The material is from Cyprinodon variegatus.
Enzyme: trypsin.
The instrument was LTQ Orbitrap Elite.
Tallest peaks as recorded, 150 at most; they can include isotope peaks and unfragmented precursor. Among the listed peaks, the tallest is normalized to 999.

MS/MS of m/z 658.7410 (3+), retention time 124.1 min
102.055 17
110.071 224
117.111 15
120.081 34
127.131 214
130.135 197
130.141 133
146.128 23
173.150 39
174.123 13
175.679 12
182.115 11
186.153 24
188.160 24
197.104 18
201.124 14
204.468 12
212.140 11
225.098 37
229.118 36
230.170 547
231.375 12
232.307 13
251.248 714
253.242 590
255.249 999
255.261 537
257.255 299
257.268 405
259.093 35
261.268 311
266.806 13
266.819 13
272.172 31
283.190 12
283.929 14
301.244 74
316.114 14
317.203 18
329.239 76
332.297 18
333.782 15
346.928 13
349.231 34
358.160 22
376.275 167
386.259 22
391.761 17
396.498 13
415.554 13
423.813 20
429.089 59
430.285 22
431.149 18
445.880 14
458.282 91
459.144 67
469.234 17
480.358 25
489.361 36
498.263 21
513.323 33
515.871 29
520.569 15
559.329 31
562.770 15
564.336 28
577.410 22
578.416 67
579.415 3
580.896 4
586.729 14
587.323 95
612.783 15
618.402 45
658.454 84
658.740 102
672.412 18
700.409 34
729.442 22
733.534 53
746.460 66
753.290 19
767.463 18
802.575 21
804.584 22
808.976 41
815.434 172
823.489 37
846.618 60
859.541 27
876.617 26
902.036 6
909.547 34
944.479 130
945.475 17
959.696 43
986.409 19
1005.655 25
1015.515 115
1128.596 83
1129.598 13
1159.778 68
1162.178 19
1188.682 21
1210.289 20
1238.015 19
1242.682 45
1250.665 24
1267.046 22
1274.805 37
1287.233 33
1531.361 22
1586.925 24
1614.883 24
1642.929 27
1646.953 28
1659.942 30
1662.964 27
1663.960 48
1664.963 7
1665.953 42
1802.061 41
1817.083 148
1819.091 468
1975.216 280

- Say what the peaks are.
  {"376.275": "y1", "733.534": "y2", "846.618": "y3", "423.813": "y3++", "959.696": "y4", "480.358": "y4++", "515.871": "y5++", "1159.778": "y6", "1274.805": "y7", "823.489": "y10++", "329.239": "b1", "458.282": "b2", "587.323": "b3", "700.409": "b4", "815.434": "b5", "944.479": "b6", "1015.515": "b7", "1128.596": "b8", "301.244": "a1", "430.285": "a2", "559.329": "a3", "672.412": "a4", "658.740": "parent+++", "102.055": "imm. E", "230.170": "tag ion", "127.131": "tag reporter", "130.135": "tag reporter", "130.141": "tag reporter", "945.475": "b6 isotope", "1129.598": "b8 isotope"}

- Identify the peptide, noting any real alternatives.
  {"(tmt)-VEELDEALIK(tmt)K(tmt)": "99%"}